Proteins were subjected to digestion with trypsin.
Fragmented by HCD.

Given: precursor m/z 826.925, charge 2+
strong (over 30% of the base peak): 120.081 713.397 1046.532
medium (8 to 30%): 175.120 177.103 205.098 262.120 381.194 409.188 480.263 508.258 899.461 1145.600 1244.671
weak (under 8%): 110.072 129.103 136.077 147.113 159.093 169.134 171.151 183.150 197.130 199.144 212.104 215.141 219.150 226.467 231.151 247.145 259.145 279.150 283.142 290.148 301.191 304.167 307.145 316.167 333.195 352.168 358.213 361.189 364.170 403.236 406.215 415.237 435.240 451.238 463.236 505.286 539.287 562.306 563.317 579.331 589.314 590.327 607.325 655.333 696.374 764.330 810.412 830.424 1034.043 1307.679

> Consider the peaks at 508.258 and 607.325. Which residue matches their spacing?
The gap comes to 99.067. The residue that fits is valine (V), residue mass 99.068.

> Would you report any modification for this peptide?
None.

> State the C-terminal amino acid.
R, arginine.

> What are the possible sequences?
GFGFVVFADPNVLDR [confident, 99%]

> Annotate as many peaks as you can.
120.081 = imm F, 171.151 = internal VV-CO, 175.120 = y1, 177.103 = a2, 199.144 = internal VV, 205.098 = b2, 212.104 = internal PN, 219.150 = internal FV-CO, 247.145 = internal FV, 262.120 = b3, 290.148 = y2, 304.167 = internal GFV, 352.168 = internal FGF, 381.194 = a4, 403.236 = y3, 409.188 = b4, 451.238 = internal FGFV, 480.263 = a5, 508.258 = b5, 539.287 = internal PNVLD, 579.331 = a6, 589.314 = b6-H2O, 607.325 = b6, 696.374 = y12++, 713.397 = y6, 810.412 = y7-H2O, 899.461 = y8, 1046.532 = y9, 1145.600 = y10, 1244.671 = y11

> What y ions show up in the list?
y1, y2, y3, y6, y8, y9, y10, y11 and y12.

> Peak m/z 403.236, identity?
The signal at m/z 403.236 corresponds to y3, namely the last 3 residues (LDR), charge 1+.

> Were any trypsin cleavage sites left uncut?
The peptide contains none.

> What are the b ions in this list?
b2, b3, b4, b5 and b6.